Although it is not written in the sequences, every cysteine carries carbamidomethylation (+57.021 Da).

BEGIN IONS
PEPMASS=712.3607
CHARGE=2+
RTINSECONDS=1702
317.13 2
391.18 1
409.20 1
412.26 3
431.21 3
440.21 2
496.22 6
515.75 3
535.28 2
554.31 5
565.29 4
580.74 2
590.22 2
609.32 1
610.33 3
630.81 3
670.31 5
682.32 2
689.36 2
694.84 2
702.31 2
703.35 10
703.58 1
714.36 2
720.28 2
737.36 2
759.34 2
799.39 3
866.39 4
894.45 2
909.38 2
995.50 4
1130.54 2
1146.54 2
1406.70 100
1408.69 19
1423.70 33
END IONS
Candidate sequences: {"QGMLKEQISMMK": "high, 90%"}
Mods: none
Monoisotopic mass: 1422.7033 Da
Precursor mass error: +2.5 ppm
Intensity explained: 27%
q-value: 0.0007
Observed mass: 1422.707 Da
Labelled peaks:
317.13: b3
409.20: y3
496.22: y4
554.31: y9 2+
670.31: b6-NH3
703.35: precursor-H2O 2+
737.36: y6
1146.54: b10
1423.70: precursor

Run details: The biological source of the sample is Flavobacterium johnsoniae. Peptides were generated by digestion with trypsin. Acquisition was done on timsTOF Pro.